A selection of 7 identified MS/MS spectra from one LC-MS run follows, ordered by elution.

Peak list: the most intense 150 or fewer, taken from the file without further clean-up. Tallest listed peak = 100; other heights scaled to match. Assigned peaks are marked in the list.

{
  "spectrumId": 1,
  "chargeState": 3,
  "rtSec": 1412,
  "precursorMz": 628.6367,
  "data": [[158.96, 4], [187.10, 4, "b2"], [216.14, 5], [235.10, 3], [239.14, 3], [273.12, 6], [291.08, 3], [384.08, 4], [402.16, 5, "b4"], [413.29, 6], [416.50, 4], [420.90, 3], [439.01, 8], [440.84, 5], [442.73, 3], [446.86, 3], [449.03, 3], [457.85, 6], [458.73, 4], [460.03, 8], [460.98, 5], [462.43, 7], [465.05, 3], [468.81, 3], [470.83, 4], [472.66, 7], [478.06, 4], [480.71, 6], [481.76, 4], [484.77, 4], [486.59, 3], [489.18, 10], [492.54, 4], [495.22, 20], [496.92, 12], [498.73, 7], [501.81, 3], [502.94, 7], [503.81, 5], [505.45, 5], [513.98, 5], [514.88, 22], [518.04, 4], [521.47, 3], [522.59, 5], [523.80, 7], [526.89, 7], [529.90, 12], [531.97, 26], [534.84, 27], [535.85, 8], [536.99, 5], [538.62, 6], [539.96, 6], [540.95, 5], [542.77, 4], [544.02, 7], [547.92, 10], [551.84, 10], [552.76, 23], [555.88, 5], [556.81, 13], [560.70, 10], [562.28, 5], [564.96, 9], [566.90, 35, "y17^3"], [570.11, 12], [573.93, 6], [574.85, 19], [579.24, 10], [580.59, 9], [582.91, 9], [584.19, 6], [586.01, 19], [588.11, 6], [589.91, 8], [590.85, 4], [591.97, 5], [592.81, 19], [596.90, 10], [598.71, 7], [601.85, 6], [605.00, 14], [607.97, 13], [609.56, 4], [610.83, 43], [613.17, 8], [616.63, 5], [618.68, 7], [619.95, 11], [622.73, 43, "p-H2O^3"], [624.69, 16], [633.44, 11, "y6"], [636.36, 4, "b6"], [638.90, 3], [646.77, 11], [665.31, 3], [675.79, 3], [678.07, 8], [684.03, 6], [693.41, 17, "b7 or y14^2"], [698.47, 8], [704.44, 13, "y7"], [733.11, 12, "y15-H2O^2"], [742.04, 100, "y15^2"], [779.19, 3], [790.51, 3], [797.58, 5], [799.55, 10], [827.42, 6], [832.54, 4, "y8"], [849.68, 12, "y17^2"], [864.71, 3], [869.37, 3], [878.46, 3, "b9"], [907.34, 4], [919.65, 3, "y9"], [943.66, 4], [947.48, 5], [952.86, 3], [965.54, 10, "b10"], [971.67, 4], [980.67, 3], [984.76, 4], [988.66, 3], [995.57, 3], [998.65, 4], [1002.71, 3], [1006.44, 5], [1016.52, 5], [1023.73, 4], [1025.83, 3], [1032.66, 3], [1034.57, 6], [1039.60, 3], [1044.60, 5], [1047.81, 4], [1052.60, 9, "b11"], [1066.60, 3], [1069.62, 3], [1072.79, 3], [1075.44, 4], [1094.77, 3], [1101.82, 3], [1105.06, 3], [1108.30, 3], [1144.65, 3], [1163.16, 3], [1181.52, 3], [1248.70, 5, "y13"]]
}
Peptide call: ADSQPHGGQSSKADGSRAK
Match confidence: secure
Alternative assignments: -

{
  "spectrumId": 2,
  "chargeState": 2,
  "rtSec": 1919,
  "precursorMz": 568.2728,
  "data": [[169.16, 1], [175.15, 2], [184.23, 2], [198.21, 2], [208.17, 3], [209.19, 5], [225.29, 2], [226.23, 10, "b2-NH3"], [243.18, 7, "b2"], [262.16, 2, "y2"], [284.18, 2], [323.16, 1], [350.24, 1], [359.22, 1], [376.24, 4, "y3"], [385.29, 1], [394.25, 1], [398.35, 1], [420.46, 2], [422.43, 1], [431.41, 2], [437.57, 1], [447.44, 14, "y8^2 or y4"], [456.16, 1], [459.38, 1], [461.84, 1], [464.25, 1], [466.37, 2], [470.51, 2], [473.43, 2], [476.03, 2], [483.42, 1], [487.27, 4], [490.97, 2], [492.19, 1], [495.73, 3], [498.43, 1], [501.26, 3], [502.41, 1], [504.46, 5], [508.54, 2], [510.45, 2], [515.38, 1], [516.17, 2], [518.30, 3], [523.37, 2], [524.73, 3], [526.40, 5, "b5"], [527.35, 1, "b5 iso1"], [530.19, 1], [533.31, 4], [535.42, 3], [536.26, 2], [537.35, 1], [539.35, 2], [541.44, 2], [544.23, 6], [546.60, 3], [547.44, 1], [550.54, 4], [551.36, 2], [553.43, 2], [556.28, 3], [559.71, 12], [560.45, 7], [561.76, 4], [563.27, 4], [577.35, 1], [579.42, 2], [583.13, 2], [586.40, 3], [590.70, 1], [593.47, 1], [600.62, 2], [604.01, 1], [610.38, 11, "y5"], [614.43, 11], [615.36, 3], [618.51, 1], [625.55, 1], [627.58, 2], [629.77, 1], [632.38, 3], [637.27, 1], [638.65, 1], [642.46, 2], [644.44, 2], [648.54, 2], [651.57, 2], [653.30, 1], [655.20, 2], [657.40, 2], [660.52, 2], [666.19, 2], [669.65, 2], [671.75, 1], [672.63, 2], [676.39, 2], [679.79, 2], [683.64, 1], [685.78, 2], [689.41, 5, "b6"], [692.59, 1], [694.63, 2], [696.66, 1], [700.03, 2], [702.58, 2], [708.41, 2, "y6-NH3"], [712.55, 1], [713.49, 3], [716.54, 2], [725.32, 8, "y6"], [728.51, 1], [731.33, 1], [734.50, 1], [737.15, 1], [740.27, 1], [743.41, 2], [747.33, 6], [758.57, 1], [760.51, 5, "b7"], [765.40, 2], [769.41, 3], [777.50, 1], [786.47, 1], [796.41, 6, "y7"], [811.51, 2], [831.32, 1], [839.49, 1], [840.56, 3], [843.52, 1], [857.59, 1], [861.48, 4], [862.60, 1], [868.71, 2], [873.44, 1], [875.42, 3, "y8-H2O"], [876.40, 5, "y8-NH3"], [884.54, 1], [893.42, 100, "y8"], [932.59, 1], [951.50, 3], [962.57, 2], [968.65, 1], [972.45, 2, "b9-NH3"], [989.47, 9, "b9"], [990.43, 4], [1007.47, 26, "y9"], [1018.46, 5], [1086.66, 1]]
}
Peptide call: KNPADYANDK
Match confidence: secure
Alternative assignments: -

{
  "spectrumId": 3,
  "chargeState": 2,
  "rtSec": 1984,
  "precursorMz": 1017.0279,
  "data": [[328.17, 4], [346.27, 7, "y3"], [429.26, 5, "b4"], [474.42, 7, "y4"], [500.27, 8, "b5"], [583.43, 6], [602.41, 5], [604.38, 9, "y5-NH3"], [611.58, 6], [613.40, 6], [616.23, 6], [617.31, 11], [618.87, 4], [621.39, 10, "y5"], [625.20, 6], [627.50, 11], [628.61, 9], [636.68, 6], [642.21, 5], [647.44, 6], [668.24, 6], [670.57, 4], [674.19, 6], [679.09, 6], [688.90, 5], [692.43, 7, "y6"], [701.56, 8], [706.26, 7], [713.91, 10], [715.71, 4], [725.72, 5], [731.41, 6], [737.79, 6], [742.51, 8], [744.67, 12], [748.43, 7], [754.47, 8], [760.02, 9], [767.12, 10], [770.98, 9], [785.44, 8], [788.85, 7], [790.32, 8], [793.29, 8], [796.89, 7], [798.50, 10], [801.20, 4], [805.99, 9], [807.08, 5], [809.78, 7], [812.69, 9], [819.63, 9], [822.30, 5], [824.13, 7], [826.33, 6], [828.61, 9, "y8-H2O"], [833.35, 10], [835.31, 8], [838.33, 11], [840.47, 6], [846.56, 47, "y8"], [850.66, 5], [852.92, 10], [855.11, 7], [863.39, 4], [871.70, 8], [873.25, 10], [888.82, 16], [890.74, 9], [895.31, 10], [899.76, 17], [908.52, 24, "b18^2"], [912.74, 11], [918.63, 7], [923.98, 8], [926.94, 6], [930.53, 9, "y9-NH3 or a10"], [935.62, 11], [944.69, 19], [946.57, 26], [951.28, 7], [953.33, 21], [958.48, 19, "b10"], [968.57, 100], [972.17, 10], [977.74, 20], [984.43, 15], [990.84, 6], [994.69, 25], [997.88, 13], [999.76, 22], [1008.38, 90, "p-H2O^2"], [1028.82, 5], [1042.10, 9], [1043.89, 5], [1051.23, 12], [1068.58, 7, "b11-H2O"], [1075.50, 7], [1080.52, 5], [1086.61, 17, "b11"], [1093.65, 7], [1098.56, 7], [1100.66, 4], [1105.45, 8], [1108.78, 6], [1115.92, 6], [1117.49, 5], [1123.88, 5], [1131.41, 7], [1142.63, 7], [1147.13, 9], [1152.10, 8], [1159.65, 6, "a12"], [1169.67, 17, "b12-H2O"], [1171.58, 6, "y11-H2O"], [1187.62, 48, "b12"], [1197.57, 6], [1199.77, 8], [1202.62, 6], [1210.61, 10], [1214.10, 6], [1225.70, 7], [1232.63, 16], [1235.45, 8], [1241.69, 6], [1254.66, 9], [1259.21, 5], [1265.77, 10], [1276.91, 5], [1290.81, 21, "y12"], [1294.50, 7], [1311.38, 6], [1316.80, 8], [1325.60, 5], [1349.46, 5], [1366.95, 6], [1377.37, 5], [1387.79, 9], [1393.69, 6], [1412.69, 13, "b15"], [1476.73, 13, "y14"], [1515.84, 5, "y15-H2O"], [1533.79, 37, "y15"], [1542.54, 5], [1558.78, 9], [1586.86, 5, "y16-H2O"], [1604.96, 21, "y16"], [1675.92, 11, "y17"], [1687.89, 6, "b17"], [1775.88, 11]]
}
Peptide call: KQTAAGGETNQTPGAFKQAK
Match confidence: secure
Alternative assignments: -

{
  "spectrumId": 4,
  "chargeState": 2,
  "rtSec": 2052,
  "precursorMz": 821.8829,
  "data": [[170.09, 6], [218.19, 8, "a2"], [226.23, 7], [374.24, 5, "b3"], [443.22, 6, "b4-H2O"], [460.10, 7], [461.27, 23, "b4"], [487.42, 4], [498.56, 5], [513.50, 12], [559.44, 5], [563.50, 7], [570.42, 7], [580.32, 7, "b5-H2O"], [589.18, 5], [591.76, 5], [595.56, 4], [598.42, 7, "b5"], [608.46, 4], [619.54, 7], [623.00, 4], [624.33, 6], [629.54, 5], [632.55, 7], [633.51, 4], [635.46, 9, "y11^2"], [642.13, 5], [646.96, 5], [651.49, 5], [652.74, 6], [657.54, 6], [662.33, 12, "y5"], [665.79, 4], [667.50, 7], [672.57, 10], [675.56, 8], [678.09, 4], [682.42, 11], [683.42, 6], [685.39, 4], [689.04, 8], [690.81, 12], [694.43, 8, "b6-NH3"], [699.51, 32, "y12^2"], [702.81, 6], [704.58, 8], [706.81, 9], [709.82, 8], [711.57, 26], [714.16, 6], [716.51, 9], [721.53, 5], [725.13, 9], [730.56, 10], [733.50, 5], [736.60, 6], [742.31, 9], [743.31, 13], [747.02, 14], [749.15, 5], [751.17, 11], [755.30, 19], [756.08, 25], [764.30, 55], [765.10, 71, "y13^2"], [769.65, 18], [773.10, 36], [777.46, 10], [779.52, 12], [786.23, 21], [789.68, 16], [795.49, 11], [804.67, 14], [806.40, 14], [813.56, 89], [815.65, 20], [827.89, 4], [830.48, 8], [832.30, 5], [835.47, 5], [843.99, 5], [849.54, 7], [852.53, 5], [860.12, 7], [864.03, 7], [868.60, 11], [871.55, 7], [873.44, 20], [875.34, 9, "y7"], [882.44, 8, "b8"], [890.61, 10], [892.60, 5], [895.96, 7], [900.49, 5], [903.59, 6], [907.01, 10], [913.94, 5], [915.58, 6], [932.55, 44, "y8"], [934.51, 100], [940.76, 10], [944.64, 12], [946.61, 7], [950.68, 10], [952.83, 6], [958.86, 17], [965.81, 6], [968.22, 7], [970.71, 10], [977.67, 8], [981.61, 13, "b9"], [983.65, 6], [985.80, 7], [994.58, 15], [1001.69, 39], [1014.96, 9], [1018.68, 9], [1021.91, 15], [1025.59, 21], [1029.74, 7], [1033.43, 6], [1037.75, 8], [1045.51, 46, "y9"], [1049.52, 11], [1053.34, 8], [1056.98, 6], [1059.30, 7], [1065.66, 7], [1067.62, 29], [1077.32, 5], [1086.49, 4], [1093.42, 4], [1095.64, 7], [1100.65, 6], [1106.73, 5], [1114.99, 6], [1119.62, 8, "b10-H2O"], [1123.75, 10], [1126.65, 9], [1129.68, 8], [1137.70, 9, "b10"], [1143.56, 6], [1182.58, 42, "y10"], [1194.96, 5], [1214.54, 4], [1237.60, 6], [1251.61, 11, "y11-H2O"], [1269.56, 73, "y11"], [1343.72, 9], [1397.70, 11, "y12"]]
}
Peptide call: NMKSHLGNVREQDD
Match confidence: secure
Alternative assignments: -

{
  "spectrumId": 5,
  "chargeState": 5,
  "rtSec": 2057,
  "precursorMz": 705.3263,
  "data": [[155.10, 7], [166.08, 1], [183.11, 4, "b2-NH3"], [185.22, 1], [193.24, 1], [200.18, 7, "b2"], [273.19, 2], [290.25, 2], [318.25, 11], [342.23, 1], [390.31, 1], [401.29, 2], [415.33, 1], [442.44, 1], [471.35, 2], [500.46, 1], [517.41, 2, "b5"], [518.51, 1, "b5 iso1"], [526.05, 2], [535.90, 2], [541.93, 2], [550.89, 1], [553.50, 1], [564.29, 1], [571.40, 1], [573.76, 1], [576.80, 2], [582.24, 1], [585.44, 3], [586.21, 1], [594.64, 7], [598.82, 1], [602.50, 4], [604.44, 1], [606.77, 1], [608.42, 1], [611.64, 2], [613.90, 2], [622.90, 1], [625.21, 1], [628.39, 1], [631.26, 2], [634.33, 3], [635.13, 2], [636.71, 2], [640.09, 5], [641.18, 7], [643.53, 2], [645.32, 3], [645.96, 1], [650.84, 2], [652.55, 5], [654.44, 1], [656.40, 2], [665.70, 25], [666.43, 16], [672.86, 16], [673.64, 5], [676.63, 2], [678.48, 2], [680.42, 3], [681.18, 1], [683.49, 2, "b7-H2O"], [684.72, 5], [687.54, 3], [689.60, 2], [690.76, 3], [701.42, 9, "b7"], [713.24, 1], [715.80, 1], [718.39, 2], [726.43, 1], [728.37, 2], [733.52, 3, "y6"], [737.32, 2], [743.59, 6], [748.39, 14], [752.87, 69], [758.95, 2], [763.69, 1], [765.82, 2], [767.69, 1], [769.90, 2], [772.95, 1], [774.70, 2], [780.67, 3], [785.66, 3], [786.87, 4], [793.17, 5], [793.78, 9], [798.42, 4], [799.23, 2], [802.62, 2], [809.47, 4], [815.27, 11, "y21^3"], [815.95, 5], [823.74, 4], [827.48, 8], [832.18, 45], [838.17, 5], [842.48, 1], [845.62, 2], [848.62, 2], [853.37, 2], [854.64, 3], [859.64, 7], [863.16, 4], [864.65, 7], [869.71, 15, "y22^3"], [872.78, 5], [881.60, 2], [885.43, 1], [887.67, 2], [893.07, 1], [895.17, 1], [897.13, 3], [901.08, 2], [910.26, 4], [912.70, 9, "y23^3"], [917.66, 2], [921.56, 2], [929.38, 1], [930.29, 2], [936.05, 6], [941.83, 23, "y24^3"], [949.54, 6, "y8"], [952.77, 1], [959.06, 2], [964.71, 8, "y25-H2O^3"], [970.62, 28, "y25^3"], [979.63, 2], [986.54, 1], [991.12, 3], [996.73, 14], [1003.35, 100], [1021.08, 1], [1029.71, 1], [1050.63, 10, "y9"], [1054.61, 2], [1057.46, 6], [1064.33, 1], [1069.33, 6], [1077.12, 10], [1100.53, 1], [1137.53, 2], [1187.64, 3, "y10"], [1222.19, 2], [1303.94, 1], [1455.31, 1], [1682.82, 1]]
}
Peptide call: AQPGYPSSEYSQQSRQPSGYHHTSESQKSQR
Match confidence: secure
Alternative assignments: -

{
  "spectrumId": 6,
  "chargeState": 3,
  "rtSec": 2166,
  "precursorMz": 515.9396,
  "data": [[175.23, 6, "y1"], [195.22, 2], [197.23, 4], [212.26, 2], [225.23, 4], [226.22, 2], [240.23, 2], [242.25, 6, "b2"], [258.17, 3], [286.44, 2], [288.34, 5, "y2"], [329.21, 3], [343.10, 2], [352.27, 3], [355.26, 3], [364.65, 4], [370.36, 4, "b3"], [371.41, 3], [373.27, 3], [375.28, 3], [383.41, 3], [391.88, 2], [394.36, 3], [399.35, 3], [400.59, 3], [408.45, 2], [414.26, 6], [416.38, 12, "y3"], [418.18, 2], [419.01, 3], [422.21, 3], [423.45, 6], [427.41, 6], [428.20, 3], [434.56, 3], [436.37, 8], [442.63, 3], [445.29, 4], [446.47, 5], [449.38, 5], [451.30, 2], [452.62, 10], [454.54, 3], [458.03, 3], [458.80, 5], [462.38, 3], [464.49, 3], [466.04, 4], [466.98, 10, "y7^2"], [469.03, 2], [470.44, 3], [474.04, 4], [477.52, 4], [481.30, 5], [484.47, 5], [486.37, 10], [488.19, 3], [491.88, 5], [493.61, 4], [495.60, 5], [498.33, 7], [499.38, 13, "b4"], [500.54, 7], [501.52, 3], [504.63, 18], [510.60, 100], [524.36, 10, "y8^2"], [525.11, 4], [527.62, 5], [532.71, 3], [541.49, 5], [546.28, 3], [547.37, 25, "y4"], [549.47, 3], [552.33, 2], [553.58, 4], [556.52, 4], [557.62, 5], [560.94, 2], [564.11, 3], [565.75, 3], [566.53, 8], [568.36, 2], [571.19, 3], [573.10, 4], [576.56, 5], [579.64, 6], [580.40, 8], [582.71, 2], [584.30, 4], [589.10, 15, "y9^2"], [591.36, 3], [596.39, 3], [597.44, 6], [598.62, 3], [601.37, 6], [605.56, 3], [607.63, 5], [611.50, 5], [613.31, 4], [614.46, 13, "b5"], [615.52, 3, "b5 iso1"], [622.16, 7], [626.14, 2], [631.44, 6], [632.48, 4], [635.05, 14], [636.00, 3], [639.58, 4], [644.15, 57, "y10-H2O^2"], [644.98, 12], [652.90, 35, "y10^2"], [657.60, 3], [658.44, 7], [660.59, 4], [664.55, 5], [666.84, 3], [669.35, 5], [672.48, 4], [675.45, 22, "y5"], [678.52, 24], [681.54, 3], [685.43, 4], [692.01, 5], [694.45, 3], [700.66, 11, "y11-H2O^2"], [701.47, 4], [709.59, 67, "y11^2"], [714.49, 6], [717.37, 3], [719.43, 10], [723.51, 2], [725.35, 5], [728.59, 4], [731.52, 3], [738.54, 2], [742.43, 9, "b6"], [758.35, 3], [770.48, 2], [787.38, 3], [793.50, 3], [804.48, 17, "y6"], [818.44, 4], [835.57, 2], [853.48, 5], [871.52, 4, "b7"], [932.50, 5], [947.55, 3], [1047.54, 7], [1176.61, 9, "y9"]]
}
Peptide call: KLQEDKEQMQLR
Match confidence: secure
Alternative assignments: -

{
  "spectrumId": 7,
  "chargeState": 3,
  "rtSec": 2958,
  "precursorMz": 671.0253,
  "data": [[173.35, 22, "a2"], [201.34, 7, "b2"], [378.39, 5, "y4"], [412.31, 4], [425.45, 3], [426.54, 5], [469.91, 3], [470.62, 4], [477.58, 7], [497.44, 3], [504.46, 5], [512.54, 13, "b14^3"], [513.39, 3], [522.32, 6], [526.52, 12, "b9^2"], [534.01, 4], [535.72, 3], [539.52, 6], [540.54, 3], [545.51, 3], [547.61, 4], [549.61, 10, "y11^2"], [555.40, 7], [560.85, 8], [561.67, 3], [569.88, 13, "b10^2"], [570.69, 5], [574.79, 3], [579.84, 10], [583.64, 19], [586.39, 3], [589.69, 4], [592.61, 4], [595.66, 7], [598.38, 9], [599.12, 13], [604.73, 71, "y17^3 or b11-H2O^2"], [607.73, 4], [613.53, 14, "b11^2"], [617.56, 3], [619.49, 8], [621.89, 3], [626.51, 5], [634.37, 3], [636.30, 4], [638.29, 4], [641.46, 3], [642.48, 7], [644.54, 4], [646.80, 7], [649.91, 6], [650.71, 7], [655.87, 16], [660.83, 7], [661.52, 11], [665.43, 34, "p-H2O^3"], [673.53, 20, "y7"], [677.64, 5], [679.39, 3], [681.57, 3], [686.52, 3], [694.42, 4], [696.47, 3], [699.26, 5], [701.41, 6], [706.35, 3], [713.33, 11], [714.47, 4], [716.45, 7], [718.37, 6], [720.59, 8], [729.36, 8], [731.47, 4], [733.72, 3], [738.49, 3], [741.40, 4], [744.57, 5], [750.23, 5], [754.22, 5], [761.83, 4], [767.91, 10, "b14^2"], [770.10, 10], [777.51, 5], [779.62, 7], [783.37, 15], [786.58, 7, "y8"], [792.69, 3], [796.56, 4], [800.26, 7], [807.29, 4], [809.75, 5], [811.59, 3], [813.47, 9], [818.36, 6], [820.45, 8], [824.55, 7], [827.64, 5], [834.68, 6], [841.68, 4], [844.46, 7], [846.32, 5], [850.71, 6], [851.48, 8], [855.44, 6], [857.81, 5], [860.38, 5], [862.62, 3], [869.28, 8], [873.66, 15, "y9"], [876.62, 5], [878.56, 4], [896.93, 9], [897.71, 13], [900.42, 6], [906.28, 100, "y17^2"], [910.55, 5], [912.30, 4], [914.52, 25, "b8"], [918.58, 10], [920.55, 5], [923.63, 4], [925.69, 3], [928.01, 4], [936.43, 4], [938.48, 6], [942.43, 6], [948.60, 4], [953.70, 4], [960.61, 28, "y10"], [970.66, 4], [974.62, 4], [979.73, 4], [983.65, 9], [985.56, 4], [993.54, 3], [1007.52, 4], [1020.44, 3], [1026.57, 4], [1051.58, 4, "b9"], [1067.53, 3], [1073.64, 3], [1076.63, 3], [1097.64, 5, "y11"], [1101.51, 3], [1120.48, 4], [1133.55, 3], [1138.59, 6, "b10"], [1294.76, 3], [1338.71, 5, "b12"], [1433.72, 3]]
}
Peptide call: SLPDRTPFHSSLPVVGSSK
Match confidence: secure
Alternative assignments: -

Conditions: The biological source of the sample is Pogona vitticeps. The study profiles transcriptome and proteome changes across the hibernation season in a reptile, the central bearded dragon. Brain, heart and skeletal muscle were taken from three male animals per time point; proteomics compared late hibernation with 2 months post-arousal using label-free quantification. Peptides were produced with trypsin as the protease. MS used: Orbitrap Fusion Lumos. Fragment m/z values are accurate only to about 0.5.